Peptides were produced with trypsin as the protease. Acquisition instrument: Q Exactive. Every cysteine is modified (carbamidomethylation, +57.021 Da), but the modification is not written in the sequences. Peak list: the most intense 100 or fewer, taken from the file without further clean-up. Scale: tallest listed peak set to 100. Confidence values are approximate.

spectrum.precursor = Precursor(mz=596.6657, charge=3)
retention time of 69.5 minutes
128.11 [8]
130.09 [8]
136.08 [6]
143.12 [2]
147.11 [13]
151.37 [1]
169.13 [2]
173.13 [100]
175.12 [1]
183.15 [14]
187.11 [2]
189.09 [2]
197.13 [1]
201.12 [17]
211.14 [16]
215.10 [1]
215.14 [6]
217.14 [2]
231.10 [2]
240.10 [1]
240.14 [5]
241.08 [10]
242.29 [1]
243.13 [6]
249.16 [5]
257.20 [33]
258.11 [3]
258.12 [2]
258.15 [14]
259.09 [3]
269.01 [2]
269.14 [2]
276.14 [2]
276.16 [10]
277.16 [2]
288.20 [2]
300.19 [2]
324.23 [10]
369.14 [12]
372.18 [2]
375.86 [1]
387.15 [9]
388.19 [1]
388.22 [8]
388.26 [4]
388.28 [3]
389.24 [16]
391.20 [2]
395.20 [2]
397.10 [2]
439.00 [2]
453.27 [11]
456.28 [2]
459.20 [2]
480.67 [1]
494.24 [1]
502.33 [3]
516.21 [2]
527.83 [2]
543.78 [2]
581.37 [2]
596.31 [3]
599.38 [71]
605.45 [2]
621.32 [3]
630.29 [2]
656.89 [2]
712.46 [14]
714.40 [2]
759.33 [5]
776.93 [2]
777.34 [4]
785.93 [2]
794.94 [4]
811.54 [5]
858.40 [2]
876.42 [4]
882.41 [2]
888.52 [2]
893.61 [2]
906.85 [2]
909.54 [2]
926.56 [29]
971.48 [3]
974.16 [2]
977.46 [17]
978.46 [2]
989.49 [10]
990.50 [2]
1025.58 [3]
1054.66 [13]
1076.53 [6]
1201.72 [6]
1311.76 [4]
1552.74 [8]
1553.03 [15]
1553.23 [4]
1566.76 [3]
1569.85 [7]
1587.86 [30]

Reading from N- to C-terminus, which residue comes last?
Lysine, symbol K.

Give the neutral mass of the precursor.
Neutral mass: 1786.975 Da; formula: (m/z − 1.00728) × 3.

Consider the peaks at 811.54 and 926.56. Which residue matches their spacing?
Gap 115.02: aspartate (D), residue mass 115.03.

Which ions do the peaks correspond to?
| m/z | ion |
|---|---|
| 147.11 | y1 |
| 276.16 | y2 |
| 389.24 | y3 |
| 502.33 | y4 |
| 599.38 | y5 |
| 300.19 | y5++ |
| 712.46 | y6 |
| 811.54 | y7 |
| 926.56 | y8 |
| 1054.66 | y9 |
| 527.83 | y9++ |
| 1201.72 | y10 |
| 1587.86 | y13 |
| 201.12 | b2 |
| 459.20 | b4 |
| 977.46 | b8 |
| 1076.53 | b9 |
| 130.09 | y1-NH3 |
| 258.15 | y2-H2O |
| 581.37 | y5-H2O |
| 909.54 | y8-NH3 |
| 1311.76 | y11-H2O |
| 656.89 | y11-NH3++ |
| 1569.85 | y13-H2O |
| 785.93 | y13-NH3++ |
| 173.13 | a2 |
| 183.15 | int. LP-CO |
| 187.11 | int. DV-CO |
| 211.14 | int. LP |
| 215.10 | int. DV |
| 215.14 | int. LE-CO |
| 231.10 | int. EE-CO |
| 240.10 | int. EQ-H2O |
| 241.08 | int. EE-H2O |
| 243.13 | int. LE |
| 258.11 | int. EQ |
| 259.09 | int. EE |
| 324.23 | int. LPL |
| 369.14 | int. EEQ-H2O |
| 372.18 | int. LEE |
| 387.15 | int. EEQ |
| 391.20 | int. FKD |
| 453.27 | int. PLLE |
| 456.28 | int. KDVL |
| 978.46 | b8 M+1 |

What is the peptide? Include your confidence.
SLEEQFKDVLPLLEK (confident)

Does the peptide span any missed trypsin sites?
It contains 1, located after K7.

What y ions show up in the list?
y1, y2, y3, y4, y5, y6, y7, y8, y9, y10 and y13.

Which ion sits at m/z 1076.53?
m/z 1076.53 is identified as b9, representing the first 9 residues (SLEEQFKDV), charge 1+.

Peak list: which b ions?
b2, b4, b8 and b9.